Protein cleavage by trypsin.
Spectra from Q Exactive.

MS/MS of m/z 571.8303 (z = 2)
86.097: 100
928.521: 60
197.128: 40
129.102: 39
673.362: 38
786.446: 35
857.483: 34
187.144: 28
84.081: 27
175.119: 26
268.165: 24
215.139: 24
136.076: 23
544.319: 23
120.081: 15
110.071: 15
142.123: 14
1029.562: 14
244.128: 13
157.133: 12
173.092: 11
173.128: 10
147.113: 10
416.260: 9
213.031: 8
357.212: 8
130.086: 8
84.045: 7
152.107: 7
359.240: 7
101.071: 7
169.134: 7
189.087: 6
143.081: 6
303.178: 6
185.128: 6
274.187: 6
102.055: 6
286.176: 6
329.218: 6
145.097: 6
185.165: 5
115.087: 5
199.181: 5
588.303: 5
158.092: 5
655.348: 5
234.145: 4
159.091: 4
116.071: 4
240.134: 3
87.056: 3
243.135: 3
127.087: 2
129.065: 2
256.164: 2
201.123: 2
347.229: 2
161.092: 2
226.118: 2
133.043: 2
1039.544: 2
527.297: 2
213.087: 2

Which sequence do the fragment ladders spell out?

The precursor appears at m/z 571.8303 with charge 2+; its neutral mass is 1141.646 Da.

y series (read from the C-terminus; start 19.018, water plus a proton):
y1 175.119: +156.101 = R
y2 303.178: +128.059 = Q
y3 416.260: +113.082 = L/I
y4 544.319: +128.059 = Q
y5 673.362: +129.043 = E
y6 786.446: +113.084 = L/I
y7 857.483: +71.037 = A
y8 928.521: +71.038 = A
y9 1029.562: +101.041 = T
Delta (MH+ - last y): 113.09 = L/I

Beginning at a proton (1.007), read the b ions from the N-terminus:
b2 215.139: +214.132 = a gap that could be L/I + T
b3 286.176: +71.037 = A
b4 357.212: +71.036 = A

The peptide that matches is LTAALEQLQR, with a calculated mass of 1141.646 Da. The masses do not tell L from I, so that choice is not read from the ladders.

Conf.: firm, 99%
Ion assignments: 84.045 -> imm. E-H2O; 86.097 -> imm. L/I; 101.071 -> imm. Q; 102.055 -> imm. E; 115.087 -> internal AA-CO; 143.081 -> internal AA; 145.097 -> internal TA-CO; 157.133 -> internal AL-CO; 158.092 -> y1-NH3; 173.092 -> internal TA; 175.119 -> y1; 185.128 -> internal AL; 187.144 -> a2; 197.128 -> b2-H2O; 215.139 -> b2; 226.118 -> internal TAA-H2O; 243.135 -> internal LE; 244.128 -> internal TAA; 256.164 -> internal AAL; 268.165 -> b3-H2O; 286.176 -> b3; 303.178 -> y2; 329.218 -> a4; 357.212 -> b4; 416.260 -> y3; 527.297 -> y4-NH3; 544.319 -> y4; 655.348 -> y5-H2O; 673.362 -> y5; 786.446 -> y6; 857.483 -> y7; 928.521 -> y8; 1029.562 -> y9